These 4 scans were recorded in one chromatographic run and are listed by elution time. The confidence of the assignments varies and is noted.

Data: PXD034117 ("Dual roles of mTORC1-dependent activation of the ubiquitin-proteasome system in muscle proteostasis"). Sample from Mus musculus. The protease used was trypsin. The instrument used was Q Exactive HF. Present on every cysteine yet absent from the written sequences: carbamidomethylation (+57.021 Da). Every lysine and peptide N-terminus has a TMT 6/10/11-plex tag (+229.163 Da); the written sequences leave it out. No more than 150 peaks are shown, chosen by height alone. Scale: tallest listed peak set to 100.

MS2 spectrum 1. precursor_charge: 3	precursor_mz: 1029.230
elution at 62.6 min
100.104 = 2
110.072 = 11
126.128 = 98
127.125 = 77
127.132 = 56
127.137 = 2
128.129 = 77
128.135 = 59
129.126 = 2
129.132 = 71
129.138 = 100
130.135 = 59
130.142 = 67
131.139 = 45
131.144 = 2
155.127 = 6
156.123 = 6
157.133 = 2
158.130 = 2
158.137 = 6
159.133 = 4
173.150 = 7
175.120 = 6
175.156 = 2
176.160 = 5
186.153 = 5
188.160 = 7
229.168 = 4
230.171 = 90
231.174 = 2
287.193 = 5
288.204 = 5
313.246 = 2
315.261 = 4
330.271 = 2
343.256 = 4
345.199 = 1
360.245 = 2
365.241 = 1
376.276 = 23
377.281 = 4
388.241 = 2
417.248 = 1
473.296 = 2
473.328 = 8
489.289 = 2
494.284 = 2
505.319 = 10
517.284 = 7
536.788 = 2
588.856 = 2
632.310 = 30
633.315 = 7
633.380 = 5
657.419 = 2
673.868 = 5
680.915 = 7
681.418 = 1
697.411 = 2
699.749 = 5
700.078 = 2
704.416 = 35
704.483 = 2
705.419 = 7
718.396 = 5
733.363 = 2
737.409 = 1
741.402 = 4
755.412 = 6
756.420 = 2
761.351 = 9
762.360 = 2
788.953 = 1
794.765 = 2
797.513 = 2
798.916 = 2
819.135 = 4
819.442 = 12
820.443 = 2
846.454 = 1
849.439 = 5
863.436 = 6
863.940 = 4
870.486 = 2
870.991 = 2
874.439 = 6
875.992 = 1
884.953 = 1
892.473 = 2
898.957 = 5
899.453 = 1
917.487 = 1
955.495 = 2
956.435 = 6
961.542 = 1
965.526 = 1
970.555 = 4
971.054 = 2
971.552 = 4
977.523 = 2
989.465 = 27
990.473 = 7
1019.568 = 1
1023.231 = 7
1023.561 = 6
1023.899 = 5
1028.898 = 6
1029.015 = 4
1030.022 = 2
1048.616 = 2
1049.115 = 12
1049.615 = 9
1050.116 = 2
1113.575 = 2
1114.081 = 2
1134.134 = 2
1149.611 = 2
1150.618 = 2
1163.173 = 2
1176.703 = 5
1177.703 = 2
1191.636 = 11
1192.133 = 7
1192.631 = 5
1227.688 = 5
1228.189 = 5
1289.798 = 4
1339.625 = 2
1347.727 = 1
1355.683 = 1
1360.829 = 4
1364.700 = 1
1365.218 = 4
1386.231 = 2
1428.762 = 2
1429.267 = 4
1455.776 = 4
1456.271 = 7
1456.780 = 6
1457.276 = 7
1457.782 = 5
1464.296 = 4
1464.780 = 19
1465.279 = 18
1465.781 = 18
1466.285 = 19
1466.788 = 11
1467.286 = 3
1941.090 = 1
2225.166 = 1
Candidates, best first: {"GTEDELDKYSEALKDAQEK": "almost certain, 99%"}
Modified residues: only the fixed ones
Backbone bonds with an ion: 18 of 18
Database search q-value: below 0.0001
Measured neutral mass: 3084.668 Da
Annotation: 376.276: y1; 505.319: y2; 633.380: y3; 704.416: y4; 819.442: y5; 1176.703: y6; 588.856: y6++; 1289.798: y7; 1360.829: y8; 680.915: y8++; 788.953: y10++; 870.486: y11++; 1049.115: y12++; 1163.173: y14++; 1227.688: y15++; 287.193: b1; 388.241: b2; 517.284: b3; 632.310: b4; 761.351: b5; 874.439: b6; 989.465: b7; 673.868: b8++; 798.916: b10++; 863.436: b11++; 898.957: b12++; 955.495: b13++; 1134.134: b14++; 1191.636: b15++; 360.245: a2; 489.289: a3; 733.363: a5; 1023.231: prec-H2O+++; 473.296: internal-DK; 657.419: internal-ALKD; 737.409: internal-KYSE; 230.171: cleaved tag; 126.128: reporter; 127.125: reporter; 127.132: reporter; 127.137: reporter; 128.129: reporter; 128.135: reporter; 129.126: reporter; 129.132: reporter; 129.138: reporter; 130.135: reporter; 130.142: reporter; 131.139: reporter; 131.144: reporter; 231.174: cleaved tag isotope; 377.281: y1 isotope; 633.315: b4 isotope; 681.418: y8++ isotope; 705.419: y4 isotope; 762.360: b5 isotope; 820.443: y5 isotope; 863.940: b11++ isotope; 870.991: y11++ isotope; 899.453: b12++ isotope; 990.473: b7 isotope; 1023.561: prec-H2O+++ isotope; 1023.899: prec-H2O+++ 2nd isotope; 1049.615: y12++ isotope; 1050.116: y12++ 2nd isotope; 1177.703: y6 isotope; 1192.133: b15++ isotope; 1192.631: b15++ 2nd isotope; 1228.189: y15++ isotope

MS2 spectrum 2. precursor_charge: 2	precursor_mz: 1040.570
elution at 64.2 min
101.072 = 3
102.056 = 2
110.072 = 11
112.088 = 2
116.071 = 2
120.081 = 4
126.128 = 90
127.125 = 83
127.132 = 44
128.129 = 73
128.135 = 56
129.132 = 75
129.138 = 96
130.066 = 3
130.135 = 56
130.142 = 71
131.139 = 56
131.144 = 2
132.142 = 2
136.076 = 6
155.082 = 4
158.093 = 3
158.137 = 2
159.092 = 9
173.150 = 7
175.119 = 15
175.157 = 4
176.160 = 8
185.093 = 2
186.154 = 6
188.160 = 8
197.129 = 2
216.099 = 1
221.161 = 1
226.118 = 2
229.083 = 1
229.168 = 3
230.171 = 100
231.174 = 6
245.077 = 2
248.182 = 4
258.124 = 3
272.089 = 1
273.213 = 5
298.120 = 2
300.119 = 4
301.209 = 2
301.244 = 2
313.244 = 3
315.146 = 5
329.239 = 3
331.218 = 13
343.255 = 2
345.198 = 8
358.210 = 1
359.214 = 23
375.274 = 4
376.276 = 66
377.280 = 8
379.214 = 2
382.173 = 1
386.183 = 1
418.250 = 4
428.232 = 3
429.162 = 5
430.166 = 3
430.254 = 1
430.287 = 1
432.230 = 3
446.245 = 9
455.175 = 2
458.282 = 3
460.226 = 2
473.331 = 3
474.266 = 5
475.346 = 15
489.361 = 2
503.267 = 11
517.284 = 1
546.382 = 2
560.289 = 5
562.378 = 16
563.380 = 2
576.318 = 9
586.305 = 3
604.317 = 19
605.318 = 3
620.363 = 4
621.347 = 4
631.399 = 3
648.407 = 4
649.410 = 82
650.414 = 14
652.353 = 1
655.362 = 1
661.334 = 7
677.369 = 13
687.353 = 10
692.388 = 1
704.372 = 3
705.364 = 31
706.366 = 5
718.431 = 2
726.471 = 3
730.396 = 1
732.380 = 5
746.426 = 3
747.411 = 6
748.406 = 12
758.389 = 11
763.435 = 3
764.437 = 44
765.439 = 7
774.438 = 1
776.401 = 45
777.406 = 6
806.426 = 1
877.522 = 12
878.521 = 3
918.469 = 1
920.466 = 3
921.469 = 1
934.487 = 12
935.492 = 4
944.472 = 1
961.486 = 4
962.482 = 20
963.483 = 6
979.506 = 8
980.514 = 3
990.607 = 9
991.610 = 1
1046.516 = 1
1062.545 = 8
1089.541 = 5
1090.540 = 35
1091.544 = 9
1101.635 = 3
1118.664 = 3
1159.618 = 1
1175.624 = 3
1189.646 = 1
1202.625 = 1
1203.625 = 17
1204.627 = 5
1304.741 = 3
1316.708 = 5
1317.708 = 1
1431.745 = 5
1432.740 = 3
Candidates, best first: {"ETTGSGAQELLESATK": "about even, 50%", "ETTGSAGQELLESATK": "about even, 40%"}
The peaks leave doubt about the order of one residue pair.
Measured neutral mass: 2079.125 Da
Annotation (best match): 376.276: y1; 764.437: y5; 877.522: y6; 990.607: y7; 359.214: b1; 705.364: b5; 961.486: b8; 746.426: y5-H2O; 747.411: y5-NH3; 1101.635: y8-H2O; 687.353: b5-H2O; 331.218: a1; 677.369: a5; 216.099: internal-SGA; 101.072: Imm-Q; 102.056: Imm-E; 230.171: cleaved tag; 126.128: reporter; 127.125: reporter; 127.132: reporter; 128.129: reporter; 128.135: reporter; 129.132: reporter; 129.138: reporter; 130.135: reporter; 130.142: reporter; 131.139: reporter; 131.144: reporter; 132.142: reporter isotope; 231.174: cleaved tag isotope; 377.280: y1 isotope; 706.366: b5 isotope; 765.439: y5 isotope; 878.521: y6 isotope; 991.610: y7 isotope

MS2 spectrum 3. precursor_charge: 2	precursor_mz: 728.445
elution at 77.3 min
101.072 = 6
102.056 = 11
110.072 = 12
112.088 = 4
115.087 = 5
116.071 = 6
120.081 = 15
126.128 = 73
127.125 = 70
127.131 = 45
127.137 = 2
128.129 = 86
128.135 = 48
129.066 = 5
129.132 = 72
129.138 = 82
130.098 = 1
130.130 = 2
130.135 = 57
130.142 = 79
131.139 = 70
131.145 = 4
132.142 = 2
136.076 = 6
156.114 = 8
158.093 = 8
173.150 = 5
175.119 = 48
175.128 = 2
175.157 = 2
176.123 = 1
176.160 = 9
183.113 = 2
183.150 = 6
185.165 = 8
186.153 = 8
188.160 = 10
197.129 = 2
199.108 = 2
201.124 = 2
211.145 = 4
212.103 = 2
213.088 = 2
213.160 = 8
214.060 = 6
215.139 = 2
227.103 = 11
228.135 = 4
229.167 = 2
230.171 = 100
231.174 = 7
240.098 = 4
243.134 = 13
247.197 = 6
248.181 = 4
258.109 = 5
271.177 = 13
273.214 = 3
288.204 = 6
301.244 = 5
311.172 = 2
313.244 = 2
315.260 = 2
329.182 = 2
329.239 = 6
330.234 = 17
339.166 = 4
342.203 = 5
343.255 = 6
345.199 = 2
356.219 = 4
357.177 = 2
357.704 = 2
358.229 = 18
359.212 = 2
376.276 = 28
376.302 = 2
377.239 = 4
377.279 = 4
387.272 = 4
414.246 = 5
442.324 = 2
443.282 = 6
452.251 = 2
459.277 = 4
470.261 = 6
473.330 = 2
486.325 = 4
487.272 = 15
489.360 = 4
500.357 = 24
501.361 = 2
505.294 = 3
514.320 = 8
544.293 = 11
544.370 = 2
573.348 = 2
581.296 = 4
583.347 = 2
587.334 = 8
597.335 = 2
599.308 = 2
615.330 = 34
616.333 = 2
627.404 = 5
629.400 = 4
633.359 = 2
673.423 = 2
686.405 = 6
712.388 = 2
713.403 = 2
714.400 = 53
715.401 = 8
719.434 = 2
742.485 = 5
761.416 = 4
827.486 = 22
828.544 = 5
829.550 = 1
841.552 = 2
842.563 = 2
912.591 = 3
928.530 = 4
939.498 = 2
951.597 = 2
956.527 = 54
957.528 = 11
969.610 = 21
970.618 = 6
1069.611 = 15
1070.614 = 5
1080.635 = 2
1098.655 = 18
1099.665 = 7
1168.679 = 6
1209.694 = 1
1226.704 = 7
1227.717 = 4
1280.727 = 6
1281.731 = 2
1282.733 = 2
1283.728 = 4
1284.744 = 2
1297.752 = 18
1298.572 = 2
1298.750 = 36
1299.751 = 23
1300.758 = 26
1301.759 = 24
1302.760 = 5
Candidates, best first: {"QEGAVLELVIR": "almost certain, 99%"}
Modified residues: only the fixed ones
Backbone bonds with an ion: 10 of 10
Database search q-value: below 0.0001
Measured neutral mass: 1454.875 Da
Annotation: 175.119: y1; 288.204: y2; 387.272: y3; 500.357: y4; 629.400: y5; 742.485: y6; 841.552: y7; 912.591: y8; 969.610: y9; 1098.655: y10; 358.229: b1; 487.272: b2; 544.293: b3; 615.330: b4; 714.400: b5; 827.486: b6; 956.527: b7; 1069.611: b8; 1168.679: b9; 158.093: y1-NH3; 271.177: y2-NH3; 951.597: y9-H2O; 1080.635: y10-H2O; 939.498: b7-NH3; 330.234: a1; 459.277: a2; 587.334: a4; 686.405: a5; 928.530: a7; 719.434: prec-H2O++; 129.066: internal-GA; 185.165: internal-VL-CO; 213.160: internal-VL; 215.139: internal-LE-CO; 228.135: internal-GAV; 240.098: internal-EGA-H2O; 243.134: internal-LE; 258.109: internal-EGA; 342.203: internal-VLE; 356.219: internal-LEL; 357.177: internal-EGAV; 101.072: Imm-Q; 102.056: Imm-E; 112.088: Imm-R-NH3; 230.171: cleaved tag; 126.128: reporter; 127.125: reporter; 127.131: reporter; 127.137: reporter; 128.129: reporter; 128.135: reporter; 129.132: reporter; 129.138: reporter; 130.130: reporter; 130.135: reporter; 130.142: reporter; 131.139: reporter; 131.145: reporter; 132.142: reporter isotope; 176.123: y1 isotope; 231.174: cleaved tag isotope; 501.361: y4 isotope; 616.333: b4 isotope; 715.401: b5 isotope; 957.528: b7 isotope; 970.618: y9 isotope; 1070.614: b8 isotope; 1099.665: y10 isotope

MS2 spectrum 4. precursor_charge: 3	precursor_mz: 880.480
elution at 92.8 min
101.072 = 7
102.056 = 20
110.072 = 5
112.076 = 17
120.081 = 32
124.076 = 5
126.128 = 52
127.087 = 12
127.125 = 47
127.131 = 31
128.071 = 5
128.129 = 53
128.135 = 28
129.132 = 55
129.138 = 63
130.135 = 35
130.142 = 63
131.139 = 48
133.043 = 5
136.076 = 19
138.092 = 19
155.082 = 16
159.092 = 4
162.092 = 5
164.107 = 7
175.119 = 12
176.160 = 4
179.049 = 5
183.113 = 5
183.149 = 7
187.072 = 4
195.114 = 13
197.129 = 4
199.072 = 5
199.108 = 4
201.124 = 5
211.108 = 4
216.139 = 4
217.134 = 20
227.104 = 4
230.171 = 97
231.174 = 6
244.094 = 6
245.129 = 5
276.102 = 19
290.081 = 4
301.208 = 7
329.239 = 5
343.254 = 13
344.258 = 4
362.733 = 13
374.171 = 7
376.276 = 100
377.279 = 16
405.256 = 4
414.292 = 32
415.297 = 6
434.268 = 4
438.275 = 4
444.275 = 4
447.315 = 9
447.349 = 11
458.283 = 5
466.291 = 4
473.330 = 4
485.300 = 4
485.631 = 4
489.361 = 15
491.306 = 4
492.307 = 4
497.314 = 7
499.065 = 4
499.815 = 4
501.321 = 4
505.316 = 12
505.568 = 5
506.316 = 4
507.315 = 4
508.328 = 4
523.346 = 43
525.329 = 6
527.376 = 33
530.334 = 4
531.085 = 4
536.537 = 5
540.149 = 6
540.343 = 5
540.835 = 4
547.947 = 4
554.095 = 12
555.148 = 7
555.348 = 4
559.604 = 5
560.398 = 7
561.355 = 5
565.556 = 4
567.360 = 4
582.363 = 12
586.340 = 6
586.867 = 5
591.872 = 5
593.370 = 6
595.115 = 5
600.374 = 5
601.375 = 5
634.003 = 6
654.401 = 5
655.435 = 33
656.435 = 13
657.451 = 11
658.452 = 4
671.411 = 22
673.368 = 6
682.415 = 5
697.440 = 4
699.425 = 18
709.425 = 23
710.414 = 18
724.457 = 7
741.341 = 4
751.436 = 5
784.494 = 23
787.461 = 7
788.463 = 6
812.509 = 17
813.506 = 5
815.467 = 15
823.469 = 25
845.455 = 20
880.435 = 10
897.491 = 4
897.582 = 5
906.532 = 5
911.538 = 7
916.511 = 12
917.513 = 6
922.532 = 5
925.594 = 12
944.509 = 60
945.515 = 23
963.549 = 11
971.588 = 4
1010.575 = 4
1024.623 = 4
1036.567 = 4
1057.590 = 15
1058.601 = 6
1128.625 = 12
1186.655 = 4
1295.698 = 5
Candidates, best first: {"LAWALIEDNCEALSYTAIK": "almost certain, 99%"}
Modified residues: only the fixed ones
Backbone bonds with an ion: 11 of 18
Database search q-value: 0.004
Measured neutral mass: 2638.418 Da
Annotation: 376.276: y1; 489.361: y2; 560.398: y3; 911.538: y6; 1024.623: y7; 343.254: b1; 414.292: b2; 600.374: b3; 671.411: b4; 784.494: b5; 897.582: b6; 582.363: b3-H2O; 102.056: Imm-E; 133.043: Imm-C(cam); 136.076: Imm-Y; 159.092: Imm-W; 230.171: cleaved tag; 126.128: reporter; 127.125: reporter; 127.131: reporter; 128.129: reporter; 128.135: reporter; 129.132: reporter; 129.138: reporter; 130.135: reporter; 130.142: reporter; 131.139: reporter; 231.174: cleaved tag isotope; 344.258: b1 isotope; 377.279: y1 isotope; 415.297: b2 isotope